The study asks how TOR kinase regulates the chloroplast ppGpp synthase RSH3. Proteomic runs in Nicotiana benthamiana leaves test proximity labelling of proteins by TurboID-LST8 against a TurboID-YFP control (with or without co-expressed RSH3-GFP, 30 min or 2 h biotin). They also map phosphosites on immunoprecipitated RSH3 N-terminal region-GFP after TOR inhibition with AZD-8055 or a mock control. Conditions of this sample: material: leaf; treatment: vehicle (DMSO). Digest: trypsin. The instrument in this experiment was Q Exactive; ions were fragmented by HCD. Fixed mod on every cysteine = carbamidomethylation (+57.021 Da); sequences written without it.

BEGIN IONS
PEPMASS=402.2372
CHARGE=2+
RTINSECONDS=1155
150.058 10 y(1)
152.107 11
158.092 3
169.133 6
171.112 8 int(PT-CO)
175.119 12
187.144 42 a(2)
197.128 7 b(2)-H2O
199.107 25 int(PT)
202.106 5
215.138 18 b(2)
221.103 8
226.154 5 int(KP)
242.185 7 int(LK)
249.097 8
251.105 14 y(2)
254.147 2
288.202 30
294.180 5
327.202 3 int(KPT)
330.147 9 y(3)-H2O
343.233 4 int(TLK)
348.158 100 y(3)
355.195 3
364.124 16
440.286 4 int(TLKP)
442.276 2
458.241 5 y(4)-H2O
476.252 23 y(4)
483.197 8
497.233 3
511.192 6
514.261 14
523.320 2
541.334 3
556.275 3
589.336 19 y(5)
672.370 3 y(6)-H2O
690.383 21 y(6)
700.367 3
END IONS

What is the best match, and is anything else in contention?
LTLKPTM 0.99

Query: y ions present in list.
y1, y2, y3, y4, y5 and y6.